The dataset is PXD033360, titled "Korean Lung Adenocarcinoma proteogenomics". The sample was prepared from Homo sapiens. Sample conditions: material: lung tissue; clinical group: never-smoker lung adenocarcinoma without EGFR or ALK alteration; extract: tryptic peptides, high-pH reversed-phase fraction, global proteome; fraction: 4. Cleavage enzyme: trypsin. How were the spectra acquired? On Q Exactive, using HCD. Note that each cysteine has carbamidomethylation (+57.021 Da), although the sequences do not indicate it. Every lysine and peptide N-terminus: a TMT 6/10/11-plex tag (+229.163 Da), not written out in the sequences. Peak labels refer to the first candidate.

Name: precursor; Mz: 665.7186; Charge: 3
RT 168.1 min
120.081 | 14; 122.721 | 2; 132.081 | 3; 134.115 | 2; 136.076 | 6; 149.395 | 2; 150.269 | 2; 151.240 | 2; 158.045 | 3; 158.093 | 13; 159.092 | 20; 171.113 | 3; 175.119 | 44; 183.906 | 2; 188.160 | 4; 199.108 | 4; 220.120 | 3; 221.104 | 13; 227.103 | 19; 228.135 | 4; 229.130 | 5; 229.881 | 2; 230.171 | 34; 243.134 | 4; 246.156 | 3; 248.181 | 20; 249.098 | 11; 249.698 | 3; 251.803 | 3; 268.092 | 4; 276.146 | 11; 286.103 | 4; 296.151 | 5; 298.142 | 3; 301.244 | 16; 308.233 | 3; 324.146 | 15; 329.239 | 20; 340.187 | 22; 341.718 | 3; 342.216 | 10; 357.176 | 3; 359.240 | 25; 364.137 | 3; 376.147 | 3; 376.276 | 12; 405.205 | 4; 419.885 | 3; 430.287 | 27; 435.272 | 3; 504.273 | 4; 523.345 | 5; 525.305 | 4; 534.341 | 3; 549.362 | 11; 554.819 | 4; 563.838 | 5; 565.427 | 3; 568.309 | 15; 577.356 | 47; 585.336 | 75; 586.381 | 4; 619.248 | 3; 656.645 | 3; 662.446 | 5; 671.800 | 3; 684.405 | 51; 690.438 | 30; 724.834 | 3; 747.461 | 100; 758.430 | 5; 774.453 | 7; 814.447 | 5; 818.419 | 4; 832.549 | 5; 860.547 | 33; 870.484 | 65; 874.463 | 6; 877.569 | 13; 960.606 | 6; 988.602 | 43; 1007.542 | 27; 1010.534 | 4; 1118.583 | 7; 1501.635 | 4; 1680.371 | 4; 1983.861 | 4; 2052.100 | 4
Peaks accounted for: 747.461 -> b5, 585.336 -> y5, 870.484 -> y7, 684.405 -> y6, 577.356 -> b3, 175.119 -> y1, 988.602 -> b7, 230.171 -> tag ion, 860.547 -> b6, 690.438 -> b4, 430.287 -> b2, 1007.542 -> y8, 359.240 -> y3, 340.187 -> int(PEL), 159.092 -> W immonium, 329.239 -> b1, 227.103 -> int(PE), 301.244 -> a1, 324.146 -> int(HW), 568.309 -> y9^2, 120.081 -> F immonium, 158.093 -> y1-17, 549.362 -> a3, 342.216 -> y3-17, 1118.583 -> y9-17, 960.606 -> a7, 296.151 -> int(HW-28), 832.549 -> a6, 662.446 -> a4, 229.130 -> y2-17, 199.108 -> int(PE-28), 554.819 -> b8-17^2, 243.134 -> int(EL), 504.273 -> y8^2, 171.113 -> int(LG), 246.156 -> y2
Proposed sequence: VTFLGLQHWVPELAR
Estimated probability: 0.99
Other candidates: nothing close
Modified residues: only the fixed ones
Molecular formula: C92[13C]4H148N23[15N]O22
Theoretical neutral mass: 1994.1305 Da
Matched intensity: 77%
Backbone bonds with an ion: 13 of 14
Taxon: Homo sapiens
Order not fixed by the main ion series: P11-E12